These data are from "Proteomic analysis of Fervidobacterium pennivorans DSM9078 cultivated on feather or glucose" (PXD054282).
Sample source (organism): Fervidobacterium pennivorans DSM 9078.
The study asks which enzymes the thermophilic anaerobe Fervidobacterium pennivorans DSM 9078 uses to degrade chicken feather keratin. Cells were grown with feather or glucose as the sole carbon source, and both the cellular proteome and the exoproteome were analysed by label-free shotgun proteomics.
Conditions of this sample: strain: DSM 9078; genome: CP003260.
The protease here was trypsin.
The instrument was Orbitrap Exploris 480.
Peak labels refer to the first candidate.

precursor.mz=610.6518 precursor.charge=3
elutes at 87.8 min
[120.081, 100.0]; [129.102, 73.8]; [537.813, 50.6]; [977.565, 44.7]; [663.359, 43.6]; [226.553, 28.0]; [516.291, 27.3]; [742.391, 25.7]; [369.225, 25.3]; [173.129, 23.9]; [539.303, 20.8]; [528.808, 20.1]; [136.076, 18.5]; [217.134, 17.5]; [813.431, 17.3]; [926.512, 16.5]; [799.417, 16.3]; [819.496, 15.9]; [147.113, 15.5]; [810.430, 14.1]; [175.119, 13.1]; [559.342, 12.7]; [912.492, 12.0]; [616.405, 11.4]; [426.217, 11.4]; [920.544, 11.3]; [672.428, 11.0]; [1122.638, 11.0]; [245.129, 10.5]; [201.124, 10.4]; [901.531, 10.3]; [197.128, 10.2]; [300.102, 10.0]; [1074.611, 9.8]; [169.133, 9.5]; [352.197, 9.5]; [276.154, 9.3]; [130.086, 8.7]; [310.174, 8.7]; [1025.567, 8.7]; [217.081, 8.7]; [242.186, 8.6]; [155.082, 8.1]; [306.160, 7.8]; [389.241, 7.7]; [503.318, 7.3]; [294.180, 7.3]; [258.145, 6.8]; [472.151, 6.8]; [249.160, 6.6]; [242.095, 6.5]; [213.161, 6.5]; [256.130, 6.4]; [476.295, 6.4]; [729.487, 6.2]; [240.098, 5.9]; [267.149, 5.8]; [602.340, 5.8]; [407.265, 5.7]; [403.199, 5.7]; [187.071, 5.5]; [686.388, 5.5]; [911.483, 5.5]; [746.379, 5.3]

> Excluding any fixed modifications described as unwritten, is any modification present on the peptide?
The answer is no.

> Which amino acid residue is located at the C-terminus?
Arginine (R)

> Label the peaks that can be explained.
120.081	immonium F
173.129	a2
175.119	y1
201.124	b2
352.197	y3-NH3
369.225	y3
476.295	b4
516.291	y4
663.359	y5
810.430	y6
911.483	y7

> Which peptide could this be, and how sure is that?
SLKFPMTNTFFFPPR
Conf.: firm, 99%
Close rivals: none close
Likely also present: FPGTFLGIIEK/2 at m/z 611.35, with y1 147.113, b2 245.129, y2 276.154, y3 389.241, b4 403.199, y5 559.342, y6 672.428, y7 819.496, y8 920.544, y9 977.565